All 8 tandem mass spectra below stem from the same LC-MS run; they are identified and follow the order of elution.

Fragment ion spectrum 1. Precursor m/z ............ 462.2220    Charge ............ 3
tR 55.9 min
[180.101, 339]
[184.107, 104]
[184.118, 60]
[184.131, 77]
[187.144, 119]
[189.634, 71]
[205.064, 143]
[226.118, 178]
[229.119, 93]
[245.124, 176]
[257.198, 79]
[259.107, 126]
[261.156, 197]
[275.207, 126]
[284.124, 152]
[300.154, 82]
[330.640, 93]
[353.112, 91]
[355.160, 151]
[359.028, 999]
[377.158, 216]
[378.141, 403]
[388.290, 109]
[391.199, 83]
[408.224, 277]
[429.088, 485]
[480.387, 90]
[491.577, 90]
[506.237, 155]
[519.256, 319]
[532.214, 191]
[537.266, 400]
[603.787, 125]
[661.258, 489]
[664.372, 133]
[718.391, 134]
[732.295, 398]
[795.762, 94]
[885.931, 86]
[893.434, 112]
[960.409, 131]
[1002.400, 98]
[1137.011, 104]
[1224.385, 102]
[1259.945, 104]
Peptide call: QEHPGEAVEFNK
Certainty: high
Lower-ranked matches: none
Modified residues: none; Mass error: +1.6 ppm; Protein match: Pentapeptide repeat family protein (CT1045, Q8KDK2)
Labelled peaks: 261.156 y2, 408.224 y3, 537.266 y4, 893.434 y8, 391.199 y3-17, 519.256 y4-18, 377.158 b3-18, 378.141 b3-17, 532.214 b5-17, 661.258 b6-17, 330.640 b6-18^2+, 732.295 b7-17, 960.409 b9-17, 284.124 PGE internal, 300.154 EAV internal, 355.160 PGEA internal

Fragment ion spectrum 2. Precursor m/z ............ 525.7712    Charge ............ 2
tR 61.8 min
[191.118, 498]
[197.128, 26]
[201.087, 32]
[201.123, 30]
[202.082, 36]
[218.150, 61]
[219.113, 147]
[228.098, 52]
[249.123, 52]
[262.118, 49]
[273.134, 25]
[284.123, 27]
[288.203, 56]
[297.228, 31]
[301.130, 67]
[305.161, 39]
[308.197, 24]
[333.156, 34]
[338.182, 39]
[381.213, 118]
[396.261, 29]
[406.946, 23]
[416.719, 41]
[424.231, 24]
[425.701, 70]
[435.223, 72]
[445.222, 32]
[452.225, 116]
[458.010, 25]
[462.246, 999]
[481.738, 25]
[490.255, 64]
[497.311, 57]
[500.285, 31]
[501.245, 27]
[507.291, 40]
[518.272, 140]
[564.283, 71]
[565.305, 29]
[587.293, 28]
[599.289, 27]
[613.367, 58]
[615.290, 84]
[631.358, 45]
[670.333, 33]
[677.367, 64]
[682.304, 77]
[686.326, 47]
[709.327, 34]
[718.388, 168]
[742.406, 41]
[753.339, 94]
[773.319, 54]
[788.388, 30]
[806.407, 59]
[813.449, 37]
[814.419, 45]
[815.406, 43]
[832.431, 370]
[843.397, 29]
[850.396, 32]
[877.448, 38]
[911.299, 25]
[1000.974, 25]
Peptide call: AFNSLHYAK
Certainty: very high
Lower-ranked matches: none
Modified residues: none; Mass error: -1.5 ppm; Protein match: Regulator of microtubule dynamics protein 1 (CT1189, Q8KD65)
Labelled peaks: 218.150 y2, 381.213 y3, 518.272 y4, 631.358 y5, 718.388 y6, 832.431 y7, 416.719 y7^2+, 490.255 y8^2+, 219.113 b2, 333.156 b3, 670.333 b6, 201.123 y2-17, 501.245 y4-17, 814.419 y7-18, 815.406 y7-17, 481.738 y8-17^2+, 191.118 a2, 305.161 a3, 338.182 SLH internal, 452.225 NSLH internal

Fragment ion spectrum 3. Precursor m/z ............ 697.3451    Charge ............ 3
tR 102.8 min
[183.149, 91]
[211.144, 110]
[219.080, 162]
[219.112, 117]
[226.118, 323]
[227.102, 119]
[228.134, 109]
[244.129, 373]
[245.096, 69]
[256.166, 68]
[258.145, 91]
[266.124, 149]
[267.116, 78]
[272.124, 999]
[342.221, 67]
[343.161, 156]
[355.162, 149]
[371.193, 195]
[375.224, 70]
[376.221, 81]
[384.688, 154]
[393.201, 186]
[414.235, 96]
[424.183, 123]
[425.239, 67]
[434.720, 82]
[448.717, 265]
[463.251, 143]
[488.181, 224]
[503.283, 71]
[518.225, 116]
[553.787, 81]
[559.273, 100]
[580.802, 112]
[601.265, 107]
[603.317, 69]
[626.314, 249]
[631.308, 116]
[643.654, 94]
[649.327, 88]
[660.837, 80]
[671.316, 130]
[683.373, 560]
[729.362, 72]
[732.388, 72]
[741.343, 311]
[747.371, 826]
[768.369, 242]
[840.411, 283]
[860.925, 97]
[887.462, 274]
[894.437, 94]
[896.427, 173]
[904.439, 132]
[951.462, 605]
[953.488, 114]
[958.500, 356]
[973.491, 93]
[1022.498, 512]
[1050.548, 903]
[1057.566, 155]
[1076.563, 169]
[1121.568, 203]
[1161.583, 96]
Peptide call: GSPQEYLHQPLVDYSTQK
Certainty: very high
Lower-ranked matches: none
Modified residues: none; Mass error: +0.9 ppm; Protein match: Phytoene desaturase (CT0807, Q8KE83)
Labelled peaks: 376.221 y3, 463.251 y4, 626.314 y5, 741.343 y6, 840.411 y7, 953.488 y8, 1050.548 y9, 860.925 y14^2+, 973.491 y16^2+, 258.145 y2-17, 1161.583 y10-17, 580.802 y10-18^2+, 649.327 y11-18^2+, 355.162 PQE internal, 425.239 PLVD internal, 518.225 PQEY internal, 631.308 PQEYL internal, 768.369 PQEYLH internal
Another precursor seems to contribute: DGVVAGFPM[+15.9949]QDIK [z=2] - 272.124 b3, 371.193 b4, 375.224 y3, 503.283 y4, 747.371 y6, 894.437 y7, 951.462 y8, 1022.498 y9, 1121.568 y10

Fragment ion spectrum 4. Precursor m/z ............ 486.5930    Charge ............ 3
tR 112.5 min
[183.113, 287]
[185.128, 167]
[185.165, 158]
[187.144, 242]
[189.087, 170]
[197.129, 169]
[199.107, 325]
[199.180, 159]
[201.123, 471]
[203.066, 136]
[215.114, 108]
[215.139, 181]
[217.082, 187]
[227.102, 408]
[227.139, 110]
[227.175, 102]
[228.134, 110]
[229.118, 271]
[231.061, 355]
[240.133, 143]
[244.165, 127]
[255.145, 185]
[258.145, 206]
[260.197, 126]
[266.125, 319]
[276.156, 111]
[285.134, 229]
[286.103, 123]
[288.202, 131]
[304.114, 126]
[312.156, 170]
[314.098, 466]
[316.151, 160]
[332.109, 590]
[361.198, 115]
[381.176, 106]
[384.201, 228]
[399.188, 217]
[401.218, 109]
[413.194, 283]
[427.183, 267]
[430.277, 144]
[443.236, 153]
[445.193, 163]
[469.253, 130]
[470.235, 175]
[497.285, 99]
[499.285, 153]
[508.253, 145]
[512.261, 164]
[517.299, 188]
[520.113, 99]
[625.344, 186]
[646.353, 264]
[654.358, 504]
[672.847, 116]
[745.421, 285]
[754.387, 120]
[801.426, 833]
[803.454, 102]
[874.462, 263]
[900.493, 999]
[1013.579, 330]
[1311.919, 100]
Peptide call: IDDTIVFHQLEK
Certainty: very high
Lower-ranked matches: none
Modified residues: none; Mass error: +0.7 ppm; Protein match: ATP-dependent Clp protease, ATP-binding subunit ClpC (clpC, Q8KFX9)
Labelled peaks: 276.156 y2, 517.299 y4, 654.358 y5, 801.426 y6, 401.218 y6^2+, 900.493 y7, 1013.579 y8, 672.847 y11^2+, 229.118 b2, 445.193 b4, 258.145 y2-18, 499.285 y4-18, 427.183 b4-18, 201.123 a2, 316.151 a3, 314.098 DDT-18 internal, 332.109 DDT internal, 384.201 VFH internal, 413.194 FHQ internal, 497.285 IVFH internal, 508.253 HQLE internal, 512.261 VFHQ internal

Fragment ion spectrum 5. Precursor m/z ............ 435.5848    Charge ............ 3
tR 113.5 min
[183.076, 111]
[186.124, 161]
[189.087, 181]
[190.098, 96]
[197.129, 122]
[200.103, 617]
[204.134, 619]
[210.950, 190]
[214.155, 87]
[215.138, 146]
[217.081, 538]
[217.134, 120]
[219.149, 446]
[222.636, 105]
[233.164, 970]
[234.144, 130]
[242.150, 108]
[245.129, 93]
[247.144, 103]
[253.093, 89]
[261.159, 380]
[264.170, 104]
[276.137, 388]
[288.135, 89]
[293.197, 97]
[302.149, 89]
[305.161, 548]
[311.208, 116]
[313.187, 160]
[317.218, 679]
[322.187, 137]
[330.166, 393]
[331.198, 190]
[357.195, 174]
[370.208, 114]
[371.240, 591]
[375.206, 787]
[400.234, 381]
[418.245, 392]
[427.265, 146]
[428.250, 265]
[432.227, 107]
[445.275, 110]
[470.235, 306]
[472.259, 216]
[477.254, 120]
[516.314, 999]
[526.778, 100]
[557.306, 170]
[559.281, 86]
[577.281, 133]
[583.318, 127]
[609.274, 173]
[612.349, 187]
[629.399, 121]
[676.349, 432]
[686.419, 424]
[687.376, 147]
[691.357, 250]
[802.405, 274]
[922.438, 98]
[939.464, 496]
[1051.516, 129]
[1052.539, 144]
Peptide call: M[+15.9949]KVPFGIAQIGK
Certainty: very high
Lower-ranked matches: none
Modified residues: oxidation on M1; Mass error: +0.3 ppm; Protein match: Glycine--tRNA ligase (glyQS, Q8KAB1)
Labelled peaks: 204.134 y2, 317.218 y3, 445.275 y4, 516.314 y5, 629.399 y6, 686.419 y7, 276.137 b2, 375.206 b3, 472.259 b4, 676.349 b6, 186.124 y2-18, 427.265 y4-18, 428.250 y4-17, 311.208 b3-64, 357.195 b3-18, 612.349 b6-64, 330.166 b6-17^2+, 242.150 GIA internal, 302.149 PFG internal, 313.187 IAQ internal, 370.208 GIAQ internal
Another precursor seems to contribute: VFISELIHDKNNPSK [z=4] - 234.144 y2, 247.144 b2, 331.198 y3, 559.281 y5, 687.376 y6, 802.405 y7, 939.464 y8

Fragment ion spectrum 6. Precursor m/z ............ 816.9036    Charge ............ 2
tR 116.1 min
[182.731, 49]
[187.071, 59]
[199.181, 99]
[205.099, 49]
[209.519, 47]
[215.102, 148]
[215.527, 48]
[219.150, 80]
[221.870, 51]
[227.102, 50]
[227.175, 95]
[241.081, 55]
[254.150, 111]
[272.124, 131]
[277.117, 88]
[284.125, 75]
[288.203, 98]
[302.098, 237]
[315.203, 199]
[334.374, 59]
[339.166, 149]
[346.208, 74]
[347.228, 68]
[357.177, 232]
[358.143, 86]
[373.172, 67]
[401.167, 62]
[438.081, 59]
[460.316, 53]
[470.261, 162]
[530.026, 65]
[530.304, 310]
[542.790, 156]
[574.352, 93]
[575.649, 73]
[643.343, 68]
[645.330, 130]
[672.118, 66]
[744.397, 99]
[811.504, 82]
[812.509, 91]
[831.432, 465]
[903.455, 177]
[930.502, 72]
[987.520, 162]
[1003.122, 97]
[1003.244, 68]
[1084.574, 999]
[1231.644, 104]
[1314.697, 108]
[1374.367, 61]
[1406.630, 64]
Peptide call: VDGEFPGVSVDAGGGLR via the M+1 peak
Certainty: high
Lower-ranked matches: none
Modified residues: none
Labelled peaks: 288.203 y2, 530.304 y6, 645.330 y7, 744.397 y8, 831.432 y9, 930.502 y10, 987.520 y11, 1084.574 y12, 542.790 y12^2+, 1231.644 y13, 215.102 b2, 272.124 b3, 401.167 b4, 373.172 a4, 187.071 GE internal, 254.150 PGV internal, 277.117 EF internal, 302.098 DGE internal

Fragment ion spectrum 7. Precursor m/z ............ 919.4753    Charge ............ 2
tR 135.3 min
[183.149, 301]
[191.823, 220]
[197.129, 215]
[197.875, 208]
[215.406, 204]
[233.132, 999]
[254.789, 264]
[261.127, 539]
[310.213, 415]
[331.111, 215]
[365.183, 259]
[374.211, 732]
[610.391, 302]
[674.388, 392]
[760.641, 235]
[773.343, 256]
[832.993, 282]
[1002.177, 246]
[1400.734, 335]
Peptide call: M[+15.9949]ILPINTYSDPVLAM[+15.9949]K
Certainty: high
Lower-ranked matches: none
Modified residues: oxidation on M1 and oxidation on M15; Mass error: -0.3 ppm; Protein match: Peptide deformylase (def, Q8KCG7)
Labelled peaks: 365.183 y3, 674.388 y6, 261.127 b2, 374.211 b3, 610.391 y6-64, 1400.734 y13-64, 197.129 b2-64, 310.213 b3-64, 233.132 a2

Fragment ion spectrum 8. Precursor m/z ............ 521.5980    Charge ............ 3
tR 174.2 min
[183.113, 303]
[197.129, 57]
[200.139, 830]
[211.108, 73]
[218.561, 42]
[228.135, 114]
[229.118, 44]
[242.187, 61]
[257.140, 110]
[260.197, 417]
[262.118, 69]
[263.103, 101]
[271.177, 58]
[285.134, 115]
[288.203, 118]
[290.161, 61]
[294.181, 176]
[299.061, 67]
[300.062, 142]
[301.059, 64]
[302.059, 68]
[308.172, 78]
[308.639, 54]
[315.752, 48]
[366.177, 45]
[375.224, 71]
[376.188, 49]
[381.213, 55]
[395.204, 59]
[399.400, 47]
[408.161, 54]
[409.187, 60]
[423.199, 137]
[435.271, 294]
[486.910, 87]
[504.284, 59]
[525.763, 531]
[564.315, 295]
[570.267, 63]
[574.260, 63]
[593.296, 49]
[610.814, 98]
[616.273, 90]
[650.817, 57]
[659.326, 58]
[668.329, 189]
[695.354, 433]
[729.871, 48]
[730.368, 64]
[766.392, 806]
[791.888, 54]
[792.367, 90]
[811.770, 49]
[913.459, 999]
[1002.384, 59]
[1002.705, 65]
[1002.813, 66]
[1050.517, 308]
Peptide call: NLDGIHFAMEFLR
Certainty: very high
Lower-ranked matches: none
Modified residues: none; Mass error: +0.7 ppm; Protein match: Glutamate synthase, small subunit (gltD-2, Q8KFC5)
Labelled peaks: 288.203 y2, 435.271 y3, 564.315 y4, 695.354 y5, 766.392 y6, 913.459 y7, 1050.517 y8, 525.763 y8^2+, 610.814 y10^2+, 668.329 y11^2+, 228.135 b2, 271.177 y2-17, 659.326 y11-18^2+, 211.108 b2-17, 200.139 a2, 229.118 LD internal, 257.140 HF-28 internal, 285.134 HF internal, 308.172 GIH internal, 408.161 MEF internal, 423.199 DGIH internal

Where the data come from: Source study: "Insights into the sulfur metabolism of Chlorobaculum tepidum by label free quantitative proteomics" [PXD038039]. The sample is from Chlorobaculum tepidum TLS. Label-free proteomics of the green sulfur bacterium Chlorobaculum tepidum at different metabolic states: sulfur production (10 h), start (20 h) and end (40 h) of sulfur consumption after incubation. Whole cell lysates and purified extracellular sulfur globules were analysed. Lysis in S-TRAP buffer, TCEP/IAA, S-TRAP digestion, C18 desalting; nanoLC (C18, 45 min gradient for globules, 180 min for cells) on Orbitrap Fusion Lumos, DDA, HCD. The sample: material: whole cell lysate; time: 40 hours post incubation. For digestion, trypsin was used. The data were collected using HCD fragmentation.